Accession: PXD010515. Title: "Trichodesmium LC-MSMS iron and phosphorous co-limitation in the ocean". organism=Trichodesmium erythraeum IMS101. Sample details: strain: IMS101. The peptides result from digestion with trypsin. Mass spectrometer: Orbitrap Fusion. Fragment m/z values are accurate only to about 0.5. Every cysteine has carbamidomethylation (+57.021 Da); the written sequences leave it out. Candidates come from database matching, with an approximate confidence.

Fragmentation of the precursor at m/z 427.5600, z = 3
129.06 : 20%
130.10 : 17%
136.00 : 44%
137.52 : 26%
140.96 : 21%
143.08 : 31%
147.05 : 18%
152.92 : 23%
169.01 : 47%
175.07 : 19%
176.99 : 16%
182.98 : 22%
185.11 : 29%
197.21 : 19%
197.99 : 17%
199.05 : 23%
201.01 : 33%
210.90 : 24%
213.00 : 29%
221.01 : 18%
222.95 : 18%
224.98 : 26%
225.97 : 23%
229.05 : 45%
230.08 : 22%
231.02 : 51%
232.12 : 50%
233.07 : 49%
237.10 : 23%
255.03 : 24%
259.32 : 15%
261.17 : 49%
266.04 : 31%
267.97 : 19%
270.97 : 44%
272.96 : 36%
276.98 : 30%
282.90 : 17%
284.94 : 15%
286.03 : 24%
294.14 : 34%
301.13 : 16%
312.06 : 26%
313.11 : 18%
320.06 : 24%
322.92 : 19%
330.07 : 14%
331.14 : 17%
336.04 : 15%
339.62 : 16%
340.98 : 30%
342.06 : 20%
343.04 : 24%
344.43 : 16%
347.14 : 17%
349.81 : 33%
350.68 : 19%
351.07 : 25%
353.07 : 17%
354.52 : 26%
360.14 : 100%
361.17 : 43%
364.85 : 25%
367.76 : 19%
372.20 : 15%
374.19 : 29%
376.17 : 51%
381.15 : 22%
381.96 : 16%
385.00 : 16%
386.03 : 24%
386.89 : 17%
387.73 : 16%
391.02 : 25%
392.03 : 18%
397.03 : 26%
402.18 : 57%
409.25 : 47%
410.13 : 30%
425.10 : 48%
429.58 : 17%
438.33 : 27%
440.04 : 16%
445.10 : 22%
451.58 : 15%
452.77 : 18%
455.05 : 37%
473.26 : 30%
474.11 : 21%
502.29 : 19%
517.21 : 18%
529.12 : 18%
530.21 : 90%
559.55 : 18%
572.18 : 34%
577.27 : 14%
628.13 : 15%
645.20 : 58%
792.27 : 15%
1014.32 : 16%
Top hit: M(+15.99)LDLFDGIGRK [secure]
PTMs: oxidation on M1; Chemical formula: C56H93N15O17S; Intensity explained: 18%; Backbone bonds with an ion: 7 of 10; Measured neutral mass: 1279.658 Da; Residues the ladder does not order: M1-L2, D3-L4, G9-R10
Labelled peaks: y1-H2O (129.06), y1 (147.05), b2 (261.17), y5 2+ (266.04), y9 3+ (340.98), y3 (360.14), b3 or b6 2+ (376.17), y4 (473.26), y5 (530.21), y6 (645.20), y7 (792.27)